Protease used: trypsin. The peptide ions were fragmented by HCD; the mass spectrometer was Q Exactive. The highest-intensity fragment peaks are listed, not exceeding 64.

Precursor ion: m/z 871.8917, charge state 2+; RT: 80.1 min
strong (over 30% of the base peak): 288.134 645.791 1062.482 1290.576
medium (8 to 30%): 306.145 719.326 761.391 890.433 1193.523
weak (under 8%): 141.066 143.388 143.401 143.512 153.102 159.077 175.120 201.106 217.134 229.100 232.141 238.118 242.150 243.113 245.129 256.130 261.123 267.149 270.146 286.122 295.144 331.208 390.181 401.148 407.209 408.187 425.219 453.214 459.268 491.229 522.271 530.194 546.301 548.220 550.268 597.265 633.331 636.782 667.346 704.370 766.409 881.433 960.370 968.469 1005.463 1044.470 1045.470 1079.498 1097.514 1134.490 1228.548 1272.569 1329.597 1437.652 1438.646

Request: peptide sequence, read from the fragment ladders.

The precursor appears at m/z 871.8917 with charge 2+; its neutral mass is 1741.769 Da.

y series from the C-terminal end, starting value H2O + H+ (19.018):
y1 175.120: +156.102 = R
y2 232.141: +57.021 = G
y3 331.208: +99.067 = V
y4 459.268: +128.060 = Q
y5 546.301: +87.033 = S
y6 633.331: +87.030 = S
y7 704.370: +71.039 = A
y8 761.391: +57.021 = G
y9 890.433: +129.042 = E
y10 1005.463: +115.030 = D
y11 1062.482: +57.019 = G
y12 1193.523: +131.041 = M
y13 1290.576: +97.053 = P
y14 1437.652: +147.076 = F
The whole peptide (MH+) lies 305.12 above the last y ion, matching a gap of unknown composition

b series (read from the N-terminus; start 1.007, a proton):
b2 159.077: +158.070 = maybe A + S, or G + T; order not shown
b3 306.145: +147.068 = F
b4 453.214: +147.069 = F
b5 550.268: +97.054 = P

Result: {158.070}FFPMGDEGASSQVGR, incomplete where a mass is shown.

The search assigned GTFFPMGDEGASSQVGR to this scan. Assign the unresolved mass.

158.070 Da is GT, whose residues add up to 158.069.
Whole peptide: calculated 1741.773 Da, measured 1741.769.

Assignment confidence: very high
Identified fragments:
- y13, 1290.576
- b3-H2O, 288.134
- y13++, 645.791
- y11, 1062.482
- y9, 890.433
- y12, 1193.523
- y8, 761.391
- b3, 306.145
- y14++, 719.326
- y6, 633.331
- internal-FF-CO, 267.149
- y10, 1005.463
- internal-PM-CO, 201.106
- internal-PMGD, 401.148
- y2, 232.141
- a4, 425.219
- y7, 704.370
- y13-H2O, 1272.569
- y14 13C, 1438.646
- y14, 1437.652
- internal-PM, 229.100
- y5, 546.301
- y3, 331.208
- y1, 175.120
- internal-PMGDE, 530.194
- internal-PMG, 286.122
- y13-H2O++, 636.782
- a5, 522.271
- y12++, 597.265
- y4, 459.268
- b4, 453.214
- y11-H2O 13C, 1045.470
- internal-FP, 245.129
- b5, 550.268
- b2-H2O, 141.066
- y11-H2O, 1044.470
- internal-FF, 295.144
- b2, 159.077
- internal-FP-CO, 217.134